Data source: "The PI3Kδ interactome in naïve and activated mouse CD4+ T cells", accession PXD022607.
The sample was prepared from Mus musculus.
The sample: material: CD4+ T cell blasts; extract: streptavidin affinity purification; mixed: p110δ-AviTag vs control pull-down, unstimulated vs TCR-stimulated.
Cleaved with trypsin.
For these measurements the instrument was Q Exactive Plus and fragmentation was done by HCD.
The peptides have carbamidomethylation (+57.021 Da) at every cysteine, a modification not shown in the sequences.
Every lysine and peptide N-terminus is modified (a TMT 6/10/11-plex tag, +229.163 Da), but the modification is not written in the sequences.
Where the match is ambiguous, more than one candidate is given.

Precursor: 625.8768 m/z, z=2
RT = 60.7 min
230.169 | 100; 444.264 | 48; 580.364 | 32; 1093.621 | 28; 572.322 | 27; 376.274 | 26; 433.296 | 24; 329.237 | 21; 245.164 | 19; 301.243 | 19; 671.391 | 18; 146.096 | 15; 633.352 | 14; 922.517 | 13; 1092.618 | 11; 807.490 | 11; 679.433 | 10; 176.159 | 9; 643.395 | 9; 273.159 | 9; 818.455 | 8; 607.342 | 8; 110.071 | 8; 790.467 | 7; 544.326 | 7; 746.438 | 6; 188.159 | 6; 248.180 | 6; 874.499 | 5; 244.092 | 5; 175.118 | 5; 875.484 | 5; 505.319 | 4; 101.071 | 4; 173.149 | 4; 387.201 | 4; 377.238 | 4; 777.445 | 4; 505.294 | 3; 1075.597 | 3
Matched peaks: 376.274 = y1 | 433.296 = y2 | 580.364 = y3 | 679.433 = y4 | 807.490 = y5 | 922.517 = y6 | 329.237 = b1 | 444.264 = b2 | 572.322 = b3 | 671.391 = b4 | 818.455 = b5 | 875.484 = b6 | 790.467 = y5-NH3 | 301.243 = a1 | 544.326 = a3 | 643.395 = a4 | 244.092 = DQ internal | 101.071 = imm Q | 230.169 = intact tag
Leading candidate: VDQVFGK - very strong, 99%
Mods: only the fixed ones
Intensity explained: 69%
Bonds covered: 6 of 6
Protein: Ubiquitin-associated and SH3 domain-containing protein A (Ubash3a, Q3V3E1)